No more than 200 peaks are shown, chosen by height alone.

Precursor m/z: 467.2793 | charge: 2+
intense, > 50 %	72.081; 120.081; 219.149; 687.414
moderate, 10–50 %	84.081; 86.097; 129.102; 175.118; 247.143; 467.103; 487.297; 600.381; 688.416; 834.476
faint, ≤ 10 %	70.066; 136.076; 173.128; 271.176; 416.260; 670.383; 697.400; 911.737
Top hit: VFSLAQLR (secure, 99%)
Calculated monoisotopic mass: 932.5444 Da
Precursor mass error: -0.3 ppm
Cleavages seen: 6 of 7
Species: Dreissena polymorpha
What each peak is:
- immonium V, 72.081
- immonium L/I, 86.097
- immonium F, 120.081
- y1+, 175.118
- a2+, 219.149
- b2+, 247.143
- y2-NH3+, 271.176
- y3+, 416.260
- y4+, 487.297
- y5+, 600.381
- y6-NH3+, 670.383
- y6+, 687.414
- y6+ iso1, 688.416
- y7+, 834.476

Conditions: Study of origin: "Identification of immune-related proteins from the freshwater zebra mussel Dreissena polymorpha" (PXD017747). Taxonomy: Dreissena polymorpha. Digested with trypsin. Spectra from Q Exactive HF.